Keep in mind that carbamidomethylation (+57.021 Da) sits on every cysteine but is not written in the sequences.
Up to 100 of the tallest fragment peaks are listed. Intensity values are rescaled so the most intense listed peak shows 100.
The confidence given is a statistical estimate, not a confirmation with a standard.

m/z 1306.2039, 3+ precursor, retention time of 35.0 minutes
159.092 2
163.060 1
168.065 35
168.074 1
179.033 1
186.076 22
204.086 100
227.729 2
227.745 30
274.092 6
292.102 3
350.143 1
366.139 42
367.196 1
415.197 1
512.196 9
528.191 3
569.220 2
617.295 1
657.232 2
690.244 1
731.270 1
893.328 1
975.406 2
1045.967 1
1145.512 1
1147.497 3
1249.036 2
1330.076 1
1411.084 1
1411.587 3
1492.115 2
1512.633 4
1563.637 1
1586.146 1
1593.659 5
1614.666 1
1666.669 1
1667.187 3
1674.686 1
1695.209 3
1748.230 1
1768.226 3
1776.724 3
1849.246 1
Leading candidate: LDWLGNCSGLNDESYGYK, glycosylated (about 1826 Da of glycan, composition uncertain)
P(correct): 90%
Competing matches: none
Fragment ions: y3 = 367.196, y5 = 617.295, y8 = 975.406, y10 = 1145.512, y14 = 1563.637, b3 = 415.197, HexNAc-2H2O oxonium = 168.065, HexNAc-H2O oxonium = 186.076, HexNAc oxonium = 204.086, HexHexNAc oxonium = 366.139, Hex2HexNAc oxonium = 528.191, Y0++ = 1045.967, Y1++ = 1147.497, Y2++ = 1249.036, Y3++ = 1330.076, Y4++ = 1411.084, Y5++ = 1492.115, W immonium = 159.092, Y4++ isotope = 1411.587

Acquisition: The proteins underwent trypsin digestion. Precursors were fragmented using HCD.